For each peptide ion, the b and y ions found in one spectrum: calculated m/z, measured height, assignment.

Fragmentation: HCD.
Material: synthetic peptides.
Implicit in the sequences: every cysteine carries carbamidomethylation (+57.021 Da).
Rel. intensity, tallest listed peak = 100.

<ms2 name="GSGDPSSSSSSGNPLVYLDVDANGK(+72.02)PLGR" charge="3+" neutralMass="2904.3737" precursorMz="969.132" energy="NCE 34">
<mz>145.061 175.119 232.140 317.109 345.224 407.233 442.277 501.194 588.226 642.393 675.258 699.415 813.458 884.495 936.354 993.376 999.522 1098.590 1107.418 1213.617 1317.555 1326.701 1416.624 1489.765 1588.833</mz>
<abundance>2 21 22 10 3 2 100 3 5 10 4 26 17 39 5 4 49 21 61 47 7 13 12 29 11</abundance>
<annotation>"b2" "y1" "y2" "b4" "y3" "y7^2+" "y4" "b6" "b7" "y5" "b8" "y6" "y7" "y8" "b11" "b12" "y9" "y10" "b13" "y11" "b15" "y12" "b16" "y13" "y14"</annotation>
</ms2>

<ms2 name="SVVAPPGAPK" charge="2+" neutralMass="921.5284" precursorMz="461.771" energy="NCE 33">
<mz>147.113 187.108 235.142 244.166 283.668 286.176 315.203 319.187 357.213 372.224 469.277 566.330 608.340 637.367 679.377 736.435</mz>
<abundance>4 47 1 12 32 19 2 1 2 3 20 100 1 32 1 28</abundance>
<annotation>"y1" "b2" "y5^2+" "y2" "y6^2+" "b3" "y3" "y7^2+" "b4" "y4" "y5" "y6" "b7" "y7" "b8" "y8"</annotation>
</ms2>

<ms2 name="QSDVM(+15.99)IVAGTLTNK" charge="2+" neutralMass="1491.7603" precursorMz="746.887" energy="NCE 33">
<mz>147.113 216.098 261.156 331.125 362.203 430.193 475.287 576.335 577.229 633.357 690.313 704.394 789.381 803.462 916.546 1063.582 1162.650 1277.677 1364.709</mz>
<abundance>43 23 29 25 42 13 17 10 10 48 5 100 4 97 55 34 5 7 4</abundance>
<annotation>"y1" "b2" "y2" "b3" "y3" "b4" "y4" "y5" "b5" "y6" "b6" "y7" "b7" "y8" "y9" "y10" "y11" "y12" "y13"</annotation>
</ms2>

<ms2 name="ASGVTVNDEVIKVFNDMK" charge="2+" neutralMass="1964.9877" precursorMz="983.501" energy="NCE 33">
<mz>147.113 216.098 278.153 315.166 393.180 416.214 507.223 654.292 753.360 1222.650 1337.677</mz>
<abundance>10 1 26 27 17 2 41 100 68 56 40</abundance>
<annotation>"y1" "b3" "y2" "b4" "y3" "b5" "y4" "y5" "y6" "y10" "y11"</annotation>
</ms2>

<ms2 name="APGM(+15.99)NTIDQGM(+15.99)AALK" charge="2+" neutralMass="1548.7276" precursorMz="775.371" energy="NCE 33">
<mz>147.113 169.097 226.119 260.197 331.234 373.154 402.271 487.197 549.307 588.245 606.328 701.329 734.387 739.853 816.356 849.413 944.414 962.498 1001.436 1063.545 1177.588 1219.508 1290.545 1381.645</mz>
<abundance>80 33 34 54 33 25 23 8 7 15 34 17 50 46 17 100 10 66 32 29 37 8 7 29</abundance>
<annotation>"y1" "b2" "b3" "y2" "y3" "b4" "y4" "b5" "y5" "b6" "y6" "b7" "y7" "y14^2+" "b8" "y8" "b9" "y9" "b10" "y10" "y11" "b12" "b13" "y13"</annotation>
</ms2>

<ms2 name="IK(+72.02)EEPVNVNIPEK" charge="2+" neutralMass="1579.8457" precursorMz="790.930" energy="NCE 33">
<mz>147.113 276.155 314.207 373.208 443.250 486.292 548.288 572.293 600.335 699.404 813.446 882.457 1009.568 1138.610 1267.653</mz>
<abundance>38 6 67 100 34 11 8 11 21 11 11 7 77 28 46</abundance>
<annotation>"y1" "y2" "b2" "y3" "b3" "y4" "b9^2+" "b4" "y5" "y6" "y7" "b7" "y9" "y10" "y11"</annotation>
</ms2>

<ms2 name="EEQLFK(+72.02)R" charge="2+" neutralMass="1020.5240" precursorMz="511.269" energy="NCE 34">
<mz>175.119 259.092 375.235 387.151 522.303 635.388 763.446 847.420 892.489</mz>
<abundance>100 6 49 4 100 69 40 3 3</abundance>
<annotation>"y1" "b2" "y2" "b3" "y3" "y4" "y5" "b6" "y6"</annotation>
</ms2>

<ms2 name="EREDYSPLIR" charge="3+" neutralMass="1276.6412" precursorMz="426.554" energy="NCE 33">
<mz>175.119 249.674 286.151 288.203 390.662 401.287 415.194 498.340 530.221 585.372 693.284 780.316</mz>
<abundance>58 27 7 22 3 37 2 100 89 10 35 7</abundance>
<annotation>"y1" "y4^2+" "b2" "y2" "b6^2+" "y3" "b3" "y4" "b4" "y5" "b5" "b6"</annotation>
</ms2>

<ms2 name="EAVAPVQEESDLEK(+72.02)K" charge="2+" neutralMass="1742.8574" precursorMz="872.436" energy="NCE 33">
<mz>147.113 201.087 300.155 347.229 371.193 589.356 687.343 704.383 722.862 791.415 920.457 1049.500 1177.558 1276.627 1373.679 1444.717</mz>
<abundance>11 75 70 34 7 16 39 6 15 19 18 29 38 15 100 23</abundance>
<annotation>"y1" "b2" "b3" "y2" "b4" "y4" "y11^2+" "y5" "y12^2+" "y6" "y7" "y8" "y9" "y10" "y11" "y12"</annotation>
</ms2>

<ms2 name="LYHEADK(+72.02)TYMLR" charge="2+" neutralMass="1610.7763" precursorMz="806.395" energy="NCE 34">
<mz>175.119 277.155 288.203 414.214 419.243 543.256 582.307 614.293 668.322 683.354 729.320 749.853 883.471 929.436 998.498 1069.535 1198.577 1335.636</mz>
<abundance>27 3 5 44 5 11 7 2 77 12 4 7 39 2 25 88 100 27</abundance>
<annotation>"y1" "b2" "y2" "b3" "y3" "b4" "y4" "b5" "y10^2+" "y5" "b6" "y11^2+" "y6" "b7" "y7" "y8" "y9" "y10"</annotation>
</ms2>

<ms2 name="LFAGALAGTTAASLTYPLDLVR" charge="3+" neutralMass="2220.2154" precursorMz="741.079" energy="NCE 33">
<mz>175.119 261.160 274.187 332.197 356.721 387.271 389.218 460.255 502.298 573.340 615.382 644.377 701.398 712.435 875.499 976.546 1089.630 1176.662 1247.699 1318.737</mz>
<abundance>16 23 4 5 21 18 2 8 8 6 9 6 3 100 49 57 9 16 9 3</abundance>
<annotation>"y1" "b2" "y2" "b3" "y6^2+" "y3" "b4" "b5" "y4" "b6" "y5" "b7" "b8" "y6" "y7" "y8" "y9" "y10" "y11" "y12"</annotation>
</ms2>

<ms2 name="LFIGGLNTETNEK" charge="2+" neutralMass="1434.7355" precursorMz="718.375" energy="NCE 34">
<mz>147.113 261.160 276.155 374.244 390.198 431.265 488.287 491.246 588.299 620.289 721.336 835.379 948.463 1005.485 1062.506 1175.590 1322.659</mz>
<abundance>5 72 3 2 10 1 2 24 2 10 17 29 8 24 100 42 4</abundance>
<annotation>"y1" "b2" "y2" "b3" "y3" "b4" "b5" "y4" "y11^2+" "y5" "y6" "y7" "y8" "y9" "y10" "y11" "y12"</annotation>
</ms2>

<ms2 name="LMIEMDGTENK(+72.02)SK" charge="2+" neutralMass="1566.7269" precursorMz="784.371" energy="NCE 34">
<mz>147.113 234.145 245.132 358.216 434.261 487.258 541.245 548.304 662.308 677.346 733.326 778.394 835.416 950.443 1081.483 1210.526 1323.610 1454.650</mz>
<abundance>5 10 100 13 18 9 1 25 1 14 1 10 58 56 65 56 34 4</abundance>
<annotation>"y1" "y2" "b2" "b3" "y3" "b4" "y9^2+" "y4" "y11^2+" "y5" "b6" "y6" "y7" "y8" "y9" "y10" "y11" "y12"</annotation>
</ms2>